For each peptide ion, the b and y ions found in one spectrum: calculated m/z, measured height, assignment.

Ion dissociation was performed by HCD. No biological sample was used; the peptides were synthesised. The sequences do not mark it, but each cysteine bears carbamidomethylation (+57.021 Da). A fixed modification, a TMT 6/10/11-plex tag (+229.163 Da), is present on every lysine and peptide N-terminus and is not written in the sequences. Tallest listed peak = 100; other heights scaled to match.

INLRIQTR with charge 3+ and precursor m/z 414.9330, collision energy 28
175.119 94 y1
259.158 13 y4²⁺
276.167 26 y2
337.209 3 y5²⁺
343.254 35 b1
363.745 81 b4²⁺
393.751 16 y6²⁺
404.225 84 y3
420.287 16 b5²⁺
450.772 32 y7²⁺
457.297 97 b2
484.316 55 b6²⁺
517.309 100 y4
534.840 65 b7²⁺
570.381 35 b3

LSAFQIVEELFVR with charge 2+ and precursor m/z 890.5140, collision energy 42
175.119 76 y1
274.187 9 y2
343.254 56 b1
421.256 11 y3
430.286 67 b2
501.323 48 b3
534.340 38 y4
648.392 44 b4
663.382 31 y5
776.450 100 b5
792.425 8 y6
889.534 46 b6
891.493 12 y7
988.603 15 b7
1004.578 13 y8
1117.646 11 b8
1132.636 11 y9
1246.688 14 b9
1279.704 13 y10
1350.742 11 y11
1359.772 4 b10
1437.774 24 y12
1605.909 5 b12

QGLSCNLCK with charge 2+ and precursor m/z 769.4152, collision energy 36
358.229 73 b1
376.276 56 y1
415.250 48 b2
528.334 48 b3
536.306 71 y2
615.366 28 b4
649.390 28 y3
763.433 25 y4
775.397 16 b5
889.440 44 b6
923.464 28 y5
1002.524 33 b7
1010.496 58 y6
1123.580 14 y7
1162.555 23 b8
1180.602 100 y8

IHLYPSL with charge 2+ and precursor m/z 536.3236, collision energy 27
110.071 5 imm. H
132.102 2 y1
219.134 6 y2
316.187 92 y3
343.254 3 b1
378.734 20 b4²⁺
427.260 4 b5²⁺
470.776 13 b6²⁺
479.250 8 y4
480.313 14 b2
593.397 33 b3
756.461 100 b4

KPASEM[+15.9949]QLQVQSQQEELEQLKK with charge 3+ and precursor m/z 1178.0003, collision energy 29
376.276 40 y1
487.842 27 y4²⁺
552.363 7 y5²⁺
587.428 100 b1
608.905 13 y6²⁺
623.847 13 b7²⁺
673.426 7 y7²⁺
680.389 20 b8²⁺
733.534 20 y2
744.418 47 b9²⁺
793.952 33 b10²⁺
801.977 13 y9²⁺
846.618 20 y3
857.982 27 b11²⁺
909.522 27 y11²⁺
965.527 13 b13²⁺
971.593 40 b5
973.552 27 y12²⁺
974.676 20 y4
1023.086 20 y13²⁺
1094.078 13 b15²⁺
1103.719 20 y5
1143.657 7 y15²⁺
1158.599 13 b16²⁺
1215.141 13 b17²⁺
1216.803 20 y6
1343.692 7 b19²⁺
1345.846 20 y7
1473.286 33 y21²⁺
1474.888 20 y8
1487.829 13 b9
1578.863 13 b21²⁺
1586.898 13 b10
1602.947 13 y9
1731.005 7 y10
1818.037 13 y11

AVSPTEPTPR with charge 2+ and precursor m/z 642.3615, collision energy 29
175.119 2 y1
272.172 8 y2
301.207 19 b1
400.276 22 b2
470.272 90 y4
487.308 18 b3
685.408 5 b5
797.415 14 y7
814.451 100 b6
884.447 20 y8
983.516 20 y9
1012.551 18 b8

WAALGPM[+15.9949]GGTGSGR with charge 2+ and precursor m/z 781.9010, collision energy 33
175.119 21 y1
232.140 10 y2
319.172 3 y3
376.194 20 y4
416.250 95 b1
418.190 2 y9²⁺
446.701 2 y10²⁺
477.242 5 y5
487.287 79 b2
534.263 6 y6
558.324 100 b3
591.284 16 y7
671.408 70 b4
728.429 52 b5
738.320 1 y8
825.482 1 b6
835.373 7 y9
892.394 19 y10
972.517 2 b7
1005.478 7 y11
1029.539 1 b8
1076.515 7 y12
1086.560 1 b9
1147.552 11 y13
1187.608 2 b10
1388.683 1 b13

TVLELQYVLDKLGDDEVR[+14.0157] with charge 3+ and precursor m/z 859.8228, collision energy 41
189.135 80 y1
288.203 87 y2
331.218 72 b1
417.246 59 y3
430.286 68 b2
532.273 46 y4
543.370 49 b3
587.835 37 y8²⁺
647.299 4 y5
672.413 100 b4
701.891 5 y10²⁺
704.321 15 y6
751.425 3 y11²⁺
785.497 33 b5
817.405 11 y7
832.956 3 y12²⁺
881.032 3 b11²⁺
896.986 2 y13²⁺
913.556 36 b6
953.528 1 y14²⁺
1018.049 3 y15²⁺
1023.598 2 b14²⁺
1074.591 2 y16²⁺
1076.619 11 b7
1081.111 3 b15²⁺
1174.663 11 y8
1175.687 12 b8
1288.771 2 b9
1289.690 5 y9
1402.774 6 y10
1403.798 8 b10
1501.842 3 y11
1664.906 2 y12

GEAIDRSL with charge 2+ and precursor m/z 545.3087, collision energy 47
132.102 24 y1
219.134 14 y2
287.192 12 b1
375.235 48 y3
416.234 64 b2
436.245 13 b6²⁺
479.761 7 b7²⁺
487.271 100 b3
490.262 7 y4
600.355 33 b4
603.346 3 y5
674.383 16 y6
715.382 51 b5

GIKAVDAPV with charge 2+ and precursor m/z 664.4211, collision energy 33
215.139 20 y2
286.176 2 y3
400.276 1 b2
414.789 3 b4²⁺
464.323 9 b5²⁺
521.329 7 y8²⁺
521.837 100 b6²⁺
557.355 36 b7²⁺
605.882 5 b8²⁺
1042.666 3 b6
1113.703 3 b7

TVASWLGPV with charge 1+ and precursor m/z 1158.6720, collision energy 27
215.139 3 y2
272.160 3 y3
331.218 3 b1
385.245 3 y4
430.286 13 b2
501.323 23 b3
588.355 25 b4
774.435 53 b5
887.519 100 b6
944.540 73 b7

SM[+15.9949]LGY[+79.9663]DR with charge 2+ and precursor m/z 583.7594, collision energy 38
175.119 100 y1
290.146 5 y2
317.202 26 b1
464.238 11 b2
533.176 3 y3
577.322 8 b3
590.197 20 y4
634.343 11 b4
703.281 22 y5
877.373 4 b5
992.400 9 b6

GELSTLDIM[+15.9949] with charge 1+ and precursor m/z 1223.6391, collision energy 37
166.053 3 y1
279.137 2 y2
287.192 11 b1
416.234 72 b2
529.318 42 b3
616.350 51 b4
717.398 41 b5
830.482 17 b6
945.509 100 b7
1058.593 5 b8

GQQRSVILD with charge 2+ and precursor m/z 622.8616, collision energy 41
247.129 41 y2
287.192 21 b1
350.209 63 b4²⁺
393.725 68 b5²⁺
415.250 42 b2
443.259 97 b6²⁺
499.801 100 b7²⁺
543.309 42 b3
556.343 54 b8²⁺
702.414 20 y6
786.442 10 b5
885.510 37 b6
958.532 14 y8
998.594 20 b7